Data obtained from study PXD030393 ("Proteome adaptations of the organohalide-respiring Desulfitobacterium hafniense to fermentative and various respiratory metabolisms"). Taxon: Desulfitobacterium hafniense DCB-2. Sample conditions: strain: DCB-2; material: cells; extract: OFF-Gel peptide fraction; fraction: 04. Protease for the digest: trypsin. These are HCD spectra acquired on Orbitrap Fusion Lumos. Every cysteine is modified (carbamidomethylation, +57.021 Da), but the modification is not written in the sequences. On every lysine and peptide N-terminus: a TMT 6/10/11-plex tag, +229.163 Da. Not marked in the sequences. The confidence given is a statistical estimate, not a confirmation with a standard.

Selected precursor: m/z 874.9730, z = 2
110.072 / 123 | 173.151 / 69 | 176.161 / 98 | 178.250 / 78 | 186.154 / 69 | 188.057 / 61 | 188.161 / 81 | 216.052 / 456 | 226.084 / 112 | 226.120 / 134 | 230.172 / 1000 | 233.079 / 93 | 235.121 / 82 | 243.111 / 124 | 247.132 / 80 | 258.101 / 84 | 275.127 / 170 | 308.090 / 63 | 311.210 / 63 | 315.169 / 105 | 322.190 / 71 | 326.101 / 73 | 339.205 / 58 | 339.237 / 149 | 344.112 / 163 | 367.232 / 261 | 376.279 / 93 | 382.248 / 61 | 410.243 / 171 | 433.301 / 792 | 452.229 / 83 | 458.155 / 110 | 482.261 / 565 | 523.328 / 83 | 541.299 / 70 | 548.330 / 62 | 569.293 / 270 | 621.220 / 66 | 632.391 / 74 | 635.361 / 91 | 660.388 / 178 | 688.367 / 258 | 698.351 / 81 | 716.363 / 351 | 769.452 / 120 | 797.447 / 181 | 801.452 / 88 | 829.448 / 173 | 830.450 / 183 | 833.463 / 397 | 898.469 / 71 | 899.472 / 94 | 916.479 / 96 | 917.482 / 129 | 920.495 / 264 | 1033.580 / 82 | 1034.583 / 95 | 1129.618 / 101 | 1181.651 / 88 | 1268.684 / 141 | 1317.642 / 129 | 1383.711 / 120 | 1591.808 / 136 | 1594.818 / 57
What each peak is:
110.07 → imm(H)
230.17 → cleaved tag
339.24 → a1+
367.23 → b1+
376.28 → y1+
433.30 → y2+
482.26 → b2+
541.30 → a3+
548.33 → y3+
569.29 → b3+
635.36 → y4+
688.37 → a4+
698.35 → b4-H2O+
716.36 → b4+
801.45 → a5+
829.45 → b5+
830.45 → b5+ isotope
833.46 → y6+
898.47 → b6-H2O+
916.48 → b6+
920.50 → y7+
1033.58 → y8+
1034.58 → y8+ isotope
What it could be:
- HDSFISPTSDGK (confident, 99%)
Modified residues: only the fixed ones
Intensity explained: 55%
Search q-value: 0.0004
Protein: Glutamine synthetase catalytic region (Dhaf_1327, B8G265)
Location: 75-86
Protein's organism: Desulfitobacterium hafniense
Measured neutral mass: 1747.931 Da
Order not shown by the fragments: P7-T8